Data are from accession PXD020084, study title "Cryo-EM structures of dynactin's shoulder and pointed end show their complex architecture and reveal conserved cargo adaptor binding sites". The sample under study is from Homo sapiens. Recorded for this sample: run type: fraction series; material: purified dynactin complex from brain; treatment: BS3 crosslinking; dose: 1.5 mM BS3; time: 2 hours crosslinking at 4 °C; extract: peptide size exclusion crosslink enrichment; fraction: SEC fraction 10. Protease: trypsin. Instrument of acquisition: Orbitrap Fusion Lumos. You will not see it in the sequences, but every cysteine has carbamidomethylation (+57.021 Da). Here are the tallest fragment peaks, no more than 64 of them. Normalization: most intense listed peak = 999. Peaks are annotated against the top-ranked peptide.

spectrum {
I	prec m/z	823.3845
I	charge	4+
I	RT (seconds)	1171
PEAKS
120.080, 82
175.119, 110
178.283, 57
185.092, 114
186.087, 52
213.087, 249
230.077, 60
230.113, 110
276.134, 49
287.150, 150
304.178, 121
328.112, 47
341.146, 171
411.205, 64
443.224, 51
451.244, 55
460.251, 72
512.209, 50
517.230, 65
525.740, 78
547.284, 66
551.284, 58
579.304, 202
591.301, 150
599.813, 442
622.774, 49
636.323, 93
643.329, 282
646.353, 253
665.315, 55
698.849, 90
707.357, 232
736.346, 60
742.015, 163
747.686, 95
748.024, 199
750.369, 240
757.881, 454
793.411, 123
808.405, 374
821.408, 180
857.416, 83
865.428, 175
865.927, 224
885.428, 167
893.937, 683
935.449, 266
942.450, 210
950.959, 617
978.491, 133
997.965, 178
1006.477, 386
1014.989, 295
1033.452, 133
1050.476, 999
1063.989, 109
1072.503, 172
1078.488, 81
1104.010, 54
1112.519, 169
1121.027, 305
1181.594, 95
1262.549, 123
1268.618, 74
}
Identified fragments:
- b_9, 1050.476
- y_17^2, 893.937
- y_18^2, 950.959
- y_14^2, 757.881
- y_11^2, 599.813
- y_19-NH3^2, 1006.477
- y_15^2, 808.405
- y_21^2, 1121.027
- y_19^2, 1014.989
- y_12^2, 643.329
- b_8, 935.449
- y_6, 646.353
- int. DP, 213.087
- b_6, 750.369
- y_13^2, 707.357
- y_16^2 isotope, 865.927
- y_18-NH3^2, 942.450
- b_4, 579.304
- y_21^3 isotope, 748.024
- b_7, 821.408
- y_16^2, 865.428
- y_20^2, 1072.503
- int. PDQ, 341.146
- y_21-NH3^2, 1112.519
- y_17-NH3^2, 885.428
- b_2-NH3, 287.150
- y_11-NH3^2, 591.301
- b_9-NH3, 1033.452
- a_7, 793.411
- b_11, 1262.549
- b_2, 304.178
- int. SP, 185.092
- y_1, 175.119
- int. TQ, 230.113
- y_20-NH3^2, 1063.989
- y_11-NH3, 1181.594
- y_21^3, 747.686
- b_5, 636.323
- y_13-NH3^2, 698.849
- F immonium, 120.080
- b_9^2, 525.740
- y_12-NH3, 1268.618
- y_4, 460.251
- y_5, 547.284
- b_9-NH3^2, 517.230
- b_7^2, 411.205
- int. ND, 230.077
- y_10^2, 551.284
- b_3, 451.244
- int. QG, 186.087
- y_4-NH3, 443.224
- int. PDQNG, 512.209
- int. FQ, 276.134
- b_11-H2O^2, 622.774
- int. DPD, 328.112
First choice: FRFQGNANDPDQNGNTTQSPPSRDVSPTSR (high, 99%)
PTMs: none; Chemical formula: C135H208N46O51; Error: -0.2 ppm; Share of listed intensity explained: 92%; Bonds covered: 23 of 29; Protein match: Cortactin-binding protein 2 (CTTNBP2, Q8WZ74); Residues: 450-479; Taxon: Homo sapiens; Stretches of unproven order: F1-R2, P21-D24, P27-S29